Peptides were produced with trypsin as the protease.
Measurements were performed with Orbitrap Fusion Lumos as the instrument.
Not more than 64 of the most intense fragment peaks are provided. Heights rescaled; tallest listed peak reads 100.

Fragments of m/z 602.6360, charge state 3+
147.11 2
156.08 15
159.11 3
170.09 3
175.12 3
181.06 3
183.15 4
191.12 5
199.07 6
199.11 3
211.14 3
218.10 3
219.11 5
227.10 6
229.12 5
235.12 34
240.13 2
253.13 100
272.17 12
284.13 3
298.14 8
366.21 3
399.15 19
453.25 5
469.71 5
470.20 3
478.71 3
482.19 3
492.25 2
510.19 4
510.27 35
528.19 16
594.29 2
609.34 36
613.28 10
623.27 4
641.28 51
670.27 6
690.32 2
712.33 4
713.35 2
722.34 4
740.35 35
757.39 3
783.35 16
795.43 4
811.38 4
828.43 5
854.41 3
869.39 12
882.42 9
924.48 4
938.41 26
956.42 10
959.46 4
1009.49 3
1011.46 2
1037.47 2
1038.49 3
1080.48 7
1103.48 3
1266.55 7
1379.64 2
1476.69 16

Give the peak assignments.
156.08 is y_1, 253.13 is y_2, 366.21 is y_3, 453.25 is y_4, 510.27 is y_5, 609.34 is y_6, 924.48 is y_9, 240.13 is b_3, 670.27 is b_7, 783.35 is b_8, 882.42 is b_9, 1011.46 is b_10, 235.12 is y_2-H2O, 492.25 is y_5-H2O, 1080.48 is b_11-H2O, 284.13 is int. PEG, 298.14 is int. APE, 399.15 is int. PEGD, 528.19 is int. PEGDE, 641.28 is int. PEGDEL

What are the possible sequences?
AAPEGDELVESVVGSIPH
Reliability: 99%

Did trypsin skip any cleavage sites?
Missed cleavages: none.